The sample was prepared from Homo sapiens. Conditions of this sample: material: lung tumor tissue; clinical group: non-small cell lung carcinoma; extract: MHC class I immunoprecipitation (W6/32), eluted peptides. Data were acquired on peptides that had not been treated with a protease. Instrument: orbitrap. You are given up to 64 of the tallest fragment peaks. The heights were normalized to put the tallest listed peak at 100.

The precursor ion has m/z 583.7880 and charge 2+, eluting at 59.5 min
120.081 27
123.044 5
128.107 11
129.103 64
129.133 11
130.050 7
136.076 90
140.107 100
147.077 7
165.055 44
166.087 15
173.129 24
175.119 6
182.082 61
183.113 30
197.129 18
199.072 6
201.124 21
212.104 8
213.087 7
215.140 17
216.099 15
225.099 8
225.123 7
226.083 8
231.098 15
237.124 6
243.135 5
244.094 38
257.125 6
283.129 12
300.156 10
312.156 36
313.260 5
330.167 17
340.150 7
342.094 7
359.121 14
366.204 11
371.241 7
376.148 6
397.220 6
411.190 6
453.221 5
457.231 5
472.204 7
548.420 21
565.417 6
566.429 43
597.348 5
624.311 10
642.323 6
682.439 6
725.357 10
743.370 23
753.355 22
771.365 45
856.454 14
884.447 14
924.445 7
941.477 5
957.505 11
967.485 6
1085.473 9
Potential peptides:
* ELDRQELTY - confident, 99%
Formula: C50H79N13O19
Precursor mass error: -0.1 ppm
Bond coverage: 5 of 8
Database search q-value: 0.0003
Residues whose order the peaks leave open: E1-L2, D3-Q5
Labelled peaks:
120.081 27 ?
123.044 5 ?
128.107 11 ?
129.103 64 ?
129.133 11 ?
130.050 7 ?
136.076 90 immonium Y
140.107 100 ?
147.077 7 ?
165.055 44 ?
166.087 15 ?
173.129 24 ?
175.119 6 ?
182.082 61 y1
183.113 30 ?
197.129 18 ?
199.072 6 ?
201.124 21 ?
212.104 8 ?
213.087 7 ?
215.140 17 a2
216.099 15 ?
225.099 8 ?
225.123 7 b2-18
226.083 8 ?
231.098 15 ?
237.124 6 ?
243.135 5 b2
244.094 38 ?
257.125 6 ?
283.129 12 y2
300.156 10 ?
312.156 36 ?
313.260 5 ?
330.167 17 a3
340.150 7 b3-18
342.094 7 ?
359.121 14 ?
366.204 11 ?
371.241 7 ?
376.148 6 ?
397.220 6 ?
411.190 6 ?
453.221 5 ?
457.231 5 ?
472.204 7 ?
548.420 21 ?
565.417 6 ?
566.429 43 ?
597.348 5 ?
624.311 10 b5-18
642.323 6 b5
682.439 6 ?
725.357 10 ?
743.370 23 a6
753.355 22 b6-18
771.365 45 b6
856.454 14 a7
884.447 14 b7
924.445 7 y7
941.477 5 ?
957.505 11 ?
967.485 6 b8-18
1085.473 9 ?